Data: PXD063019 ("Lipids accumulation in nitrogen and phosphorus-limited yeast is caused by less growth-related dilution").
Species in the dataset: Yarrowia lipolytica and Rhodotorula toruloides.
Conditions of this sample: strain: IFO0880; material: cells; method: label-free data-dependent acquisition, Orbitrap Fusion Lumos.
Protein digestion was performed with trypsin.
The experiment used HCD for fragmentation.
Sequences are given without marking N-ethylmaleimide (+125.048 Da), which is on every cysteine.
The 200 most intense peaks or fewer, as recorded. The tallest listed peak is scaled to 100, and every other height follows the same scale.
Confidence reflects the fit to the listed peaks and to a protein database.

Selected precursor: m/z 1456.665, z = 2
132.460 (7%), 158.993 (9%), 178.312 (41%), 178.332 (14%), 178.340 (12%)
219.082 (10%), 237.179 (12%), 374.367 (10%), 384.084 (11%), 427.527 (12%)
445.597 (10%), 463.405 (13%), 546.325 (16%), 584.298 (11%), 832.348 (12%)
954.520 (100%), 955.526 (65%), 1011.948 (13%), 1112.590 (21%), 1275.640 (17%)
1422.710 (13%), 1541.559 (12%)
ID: M[+15.9949]AIDEGSTTFNSGYFYGTPPDVTANLK - about even
Annotation: 219.082 is b2, 546.325 is y5, 954.520 is y9, 955.526 is y9 13C, 1112.590 is y11, 1275.640 is y12, 1422.710 is y13